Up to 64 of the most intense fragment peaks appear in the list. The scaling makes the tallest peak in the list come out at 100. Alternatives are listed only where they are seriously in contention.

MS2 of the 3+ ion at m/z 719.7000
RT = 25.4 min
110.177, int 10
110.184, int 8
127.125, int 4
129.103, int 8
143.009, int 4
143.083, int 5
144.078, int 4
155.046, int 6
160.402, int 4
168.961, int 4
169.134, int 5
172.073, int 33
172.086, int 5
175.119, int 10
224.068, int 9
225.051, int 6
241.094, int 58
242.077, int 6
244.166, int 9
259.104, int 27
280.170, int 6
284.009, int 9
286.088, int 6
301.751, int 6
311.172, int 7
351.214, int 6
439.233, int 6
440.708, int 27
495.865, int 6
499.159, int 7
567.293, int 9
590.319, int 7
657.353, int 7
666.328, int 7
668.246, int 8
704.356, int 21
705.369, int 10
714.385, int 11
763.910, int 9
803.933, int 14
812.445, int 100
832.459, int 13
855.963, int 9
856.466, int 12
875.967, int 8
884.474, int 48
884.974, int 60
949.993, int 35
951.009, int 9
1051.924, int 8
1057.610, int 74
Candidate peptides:
1. NGSMGSPVNQQPKKNNVMAR (confident)
Modified residues: none; Formula: C87H149N31O29S2; Error: +9.4 ppm; Bond coverage: 13 of 19; Protein's organism: Homo sapiens
What each peak is: 812.445 y14^2 | 1057.610 y9 | 884.974 y16^2 13C | 241.094 b3-H2O | 884.474 y16^2 | 949.993 y17^2 | 172.073 b2 | 259.104 b3 | 704.356 y6 | 803.933 y14-NH3^2 | 832.459 y7 | 856.466 y15^2 13C | 714.385 y12^2 | 175.119 y1 | 763.910 y13^2 | 567.293 internal PVNQQ | 855.963 y15^2 | 875.967 y16-NH3^2 | 657.353 y11^2 | 590.319 y5 | 311.172 internal PVN | 439.233 internal PVNQ | 155.046 b2-NH3 | 242.077 b3-NH3 | 144.078 a2

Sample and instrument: The biological material was derived from Homo sapiens. Digestion: trypsin. Fragmentation was done with HCD.